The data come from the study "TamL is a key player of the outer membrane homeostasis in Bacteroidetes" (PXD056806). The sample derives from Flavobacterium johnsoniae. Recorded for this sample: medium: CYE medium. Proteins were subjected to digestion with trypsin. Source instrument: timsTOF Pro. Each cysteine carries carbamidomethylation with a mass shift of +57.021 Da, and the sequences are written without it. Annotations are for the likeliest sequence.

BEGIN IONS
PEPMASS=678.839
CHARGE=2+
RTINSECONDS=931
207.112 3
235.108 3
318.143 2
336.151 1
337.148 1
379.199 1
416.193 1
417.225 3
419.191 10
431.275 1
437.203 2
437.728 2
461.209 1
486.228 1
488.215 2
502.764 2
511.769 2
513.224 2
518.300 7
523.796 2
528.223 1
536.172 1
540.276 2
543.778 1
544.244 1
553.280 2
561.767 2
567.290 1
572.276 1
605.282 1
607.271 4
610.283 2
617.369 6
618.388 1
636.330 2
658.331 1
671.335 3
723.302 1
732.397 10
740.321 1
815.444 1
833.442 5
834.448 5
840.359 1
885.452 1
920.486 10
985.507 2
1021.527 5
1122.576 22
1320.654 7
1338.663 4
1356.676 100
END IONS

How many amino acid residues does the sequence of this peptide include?
13 amino acid residues.

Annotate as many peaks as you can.
431.275 y4, 518.300 y5 +S, 617.369 y6 +V, 732.397 y7 +D, 833.442 y8 +T, 417.225 y8 2+, 920.486 y9 +S, 1021.527 y10 +T, 1122.576 y11 +T, 235.108 b2 +SF, 336.151 b3 +T, 437.203 b4 +T, 740.321 b7 +STD, 815.444 y8-H2O, 502.764 y10-NH3 2+, 553.280 y11-NH3 2+, 318.143 b3-H2O, 419.191 b4-H2O, 607.271 b6-H2O, 207.112 a2, 1356.676 parent, 834.448 y8 isotope

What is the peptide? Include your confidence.
SFTTSTDVSGAKR (confidence 0.99)